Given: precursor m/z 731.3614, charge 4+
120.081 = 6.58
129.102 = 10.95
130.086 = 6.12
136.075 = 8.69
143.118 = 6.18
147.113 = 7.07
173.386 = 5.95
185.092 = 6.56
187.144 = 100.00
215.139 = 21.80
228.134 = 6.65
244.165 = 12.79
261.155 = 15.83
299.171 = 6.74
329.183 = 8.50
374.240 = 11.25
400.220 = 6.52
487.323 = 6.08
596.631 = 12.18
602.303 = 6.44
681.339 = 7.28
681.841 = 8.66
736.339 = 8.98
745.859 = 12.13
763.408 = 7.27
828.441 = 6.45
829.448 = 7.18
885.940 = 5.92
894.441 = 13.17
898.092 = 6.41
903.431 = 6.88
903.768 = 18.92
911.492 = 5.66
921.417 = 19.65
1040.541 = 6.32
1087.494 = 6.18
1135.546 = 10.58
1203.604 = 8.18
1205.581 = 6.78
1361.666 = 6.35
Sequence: TLNALADHGNGAPSIEGTYEESHAIINK
Certainty: 99%
Modifications: none; Matched intensity: 81%
Peaks accounted for: 129.102 (y1-H2O) | 130.086 (y1-NH3) | 136.075 (imm Y) | 147.113 (y1) | 185.092 (int. PS) | 187.144 (a2) | 215.139 (b2) | 228.134 (int. LN) | 244.165 (y4²⁺) | 261.155 (y2) | 299.171 (int. LNA) | 329.183 (b3) | 374.240 (y3) | 400.220 (b4) | 487.323 (y4) | 596.631 (y16³⁺) | 602.303 (y10²⁺) | 681.339 (y12²⁺) | 681.841 (y12²⁺+i) | 745.859 (y13²⁺) | 885.940 (y16-NH3²⁺) | 894.441 (y16²⁺) | 903.431 (y26³⁺) | 903.768 (y26³⁺+i) | 911.492 (y8) | 1040.541 (y9) | 1135.546 (b12) | 1203.604 (y10) | 1361.666 (y12)

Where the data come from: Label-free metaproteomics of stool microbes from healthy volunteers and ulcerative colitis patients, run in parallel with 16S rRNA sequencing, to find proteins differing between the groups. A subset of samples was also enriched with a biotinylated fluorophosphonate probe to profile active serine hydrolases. Sample conditions: organism: human gut microbiota; material: fecal microbes (stool). Proteolysis: trypsin. Acquisition details: instrument Orbitrap Fusion, fragmentation HCD.